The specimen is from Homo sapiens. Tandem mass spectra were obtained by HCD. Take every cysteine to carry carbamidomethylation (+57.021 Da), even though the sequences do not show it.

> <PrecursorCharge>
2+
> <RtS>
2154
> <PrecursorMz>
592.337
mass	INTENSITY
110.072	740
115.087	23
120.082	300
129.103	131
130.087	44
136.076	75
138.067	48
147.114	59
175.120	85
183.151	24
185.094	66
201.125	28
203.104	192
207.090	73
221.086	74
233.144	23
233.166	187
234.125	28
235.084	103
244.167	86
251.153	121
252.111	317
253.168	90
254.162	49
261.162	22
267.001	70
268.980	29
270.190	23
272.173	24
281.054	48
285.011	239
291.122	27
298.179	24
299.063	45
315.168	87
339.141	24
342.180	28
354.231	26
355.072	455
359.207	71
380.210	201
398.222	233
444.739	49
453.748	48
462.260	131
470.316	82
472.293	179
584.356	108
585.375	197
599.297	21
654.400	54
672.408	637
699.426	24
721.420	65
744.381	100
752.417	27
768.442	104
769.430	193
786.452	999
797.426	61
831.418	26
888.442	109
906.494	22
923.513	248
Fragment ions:
203.10,y2
359.21,y3
472.29,y4
585.38,y5
672.41,y6
786.45,y7
923.51,y8
462.26,y8++
261.16,b2
398.22,b3
599.30,b5
185.09,y2-H2O
342.18,y3-NH3
654.40,y6-H2O
768.44,y7-H2O
769.43,y7-NH3
906.49,y8-NH3
453.75,y8-NH3++
380.21,b3-H2O
233.17,a2
201.13,int(SI)
251.15,int(LH)
252.11,int(HN)
254.16,int(RP)
315.17,int(NSI)
339.14,int(HNS)
110.07,immonium H
120.08,immonium F
Assignment: FLHNSILRPS
Assignment confidence: high
Modified residues: none
Theoretical neutral mass: 1182.6509 Da
Backbone bonds with an ion: 7 of 9
From protein: Glutathione hydrolase 5 proenzyme (GGT5, P36269)
Protein positions: 183-192
Species: Homo sapiens
Precursor neutral mass: 1182.659 Da